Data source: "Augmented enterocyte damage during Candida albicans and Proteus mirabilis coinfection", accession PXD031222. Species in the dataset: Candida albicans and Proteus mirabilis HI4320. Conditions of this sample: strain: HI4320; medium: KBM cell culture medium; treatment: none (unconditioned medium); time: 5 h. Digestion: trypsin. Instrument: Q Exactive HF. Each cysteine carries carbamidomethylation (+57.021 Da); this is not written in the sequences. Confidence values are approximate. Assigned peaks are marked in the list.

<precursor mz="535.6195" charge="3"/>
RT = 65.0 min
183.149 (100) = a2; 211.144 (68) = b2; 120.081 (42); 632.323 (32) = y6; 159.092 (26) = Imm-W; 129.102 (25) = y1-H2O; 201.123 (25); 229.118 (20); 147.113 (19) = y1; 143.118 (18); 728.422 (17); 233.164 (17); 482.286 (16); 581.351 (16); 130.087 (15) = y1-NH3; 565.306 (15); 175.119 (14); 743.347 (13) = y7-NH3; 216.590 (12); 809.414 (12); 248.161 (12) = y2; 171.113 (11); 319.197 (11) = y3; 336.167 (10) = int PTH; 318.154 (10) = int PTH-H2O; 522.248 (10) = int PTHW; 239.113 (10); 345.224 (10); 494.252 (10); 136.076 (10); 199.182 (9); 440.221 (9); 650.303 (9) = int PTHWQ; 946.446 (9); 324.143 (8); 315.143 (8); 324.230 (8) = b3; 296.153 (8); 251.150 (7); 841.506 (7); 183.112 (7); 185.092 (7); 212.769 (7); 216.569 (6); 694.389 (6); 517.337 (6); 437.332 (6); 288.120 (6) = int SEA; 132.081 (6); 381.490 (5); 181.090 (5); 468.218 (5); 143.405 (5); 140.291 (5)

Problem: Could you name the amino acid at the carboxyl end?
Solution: K, that is, lysine.

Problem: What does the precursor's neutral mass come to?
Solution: The neutral mass is 1603.837 Da, from (m/z − 1.00728) × 3.

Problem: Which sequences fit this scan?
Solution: PLIPTHWQPSEATK (0.99)

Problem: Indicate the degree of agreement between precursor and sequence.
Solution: The calculated m/z comes out at 535.6192, for an error of +0.5 ppm.

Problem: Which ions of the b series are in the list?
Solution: b2 and b3.

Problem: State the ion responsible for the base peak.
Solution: m/z 183.149 is assigned as a2, that is, the first 2 residues (PL), charge 1+, minus CO.